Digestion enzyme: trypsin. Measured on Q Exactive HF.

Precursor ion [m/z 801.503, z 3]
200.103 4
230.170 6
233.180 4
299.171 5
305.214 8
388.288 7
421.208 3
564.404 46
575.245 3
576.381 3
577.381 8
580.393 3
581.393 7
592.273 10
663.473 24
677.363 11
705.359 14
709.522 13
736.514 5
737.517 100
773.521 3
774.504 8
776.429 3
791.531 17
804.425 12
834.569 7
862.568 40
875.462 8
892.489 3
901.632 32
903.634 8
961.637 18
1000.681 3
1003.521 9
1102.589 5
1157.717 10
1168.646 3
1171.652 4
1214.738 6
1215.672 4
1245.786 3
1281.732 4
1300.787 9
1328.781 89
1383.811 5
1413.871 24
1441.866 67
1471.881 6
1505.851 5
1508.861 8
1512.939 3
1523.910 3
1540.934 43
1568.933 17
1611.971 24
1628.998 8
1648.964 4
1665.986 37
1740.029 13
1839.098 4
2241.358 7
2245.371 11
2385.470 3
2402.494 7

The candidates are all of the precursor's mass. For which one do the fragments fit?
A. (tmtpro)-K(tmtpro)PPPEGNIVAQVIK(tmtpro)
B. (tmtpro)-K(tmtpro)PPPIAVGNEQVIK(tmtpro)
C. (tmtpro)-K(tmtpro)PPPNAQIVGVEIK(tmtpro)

Candidate A. Matched fragment ions of the b and y series: 19 for A, 11 for B and 7 for C.

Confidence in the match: almost certain, 99%
What each peak is:
- internal AQ, 200.103
- internal VAQ, 299.171
- cleaved tag, 305.214
- internal PPPE, 421.208
- y2, 564.404
- internal PPPEGN, 592.273
- y3, 663.473
- a1, 709.522
- b1, 737.517
- y4-H2O, 773.521
- y4-NH3, 774.504
- y4, 791.531
- b2, 834.569
- y5, 862.568
- a3, 903.634
- y6, 961.637
- b5, 1157.717
- b6, 1214.738
- y9, 1245.786
- a7, 1300.787
- b7, 1328.781
- a8, 1413.871
- b8, 1441.866
- y11, 1471.881
- a9, 1512.939
- b9-NH3, 1523.910
- b9, 1540.934
- y12, 1568.933
- b10, 1611.971
- y13-NH3, 1648.964
- y13, 1665.986
- b11, 1740.029
- b12, 1839.098
- prec, 2402.494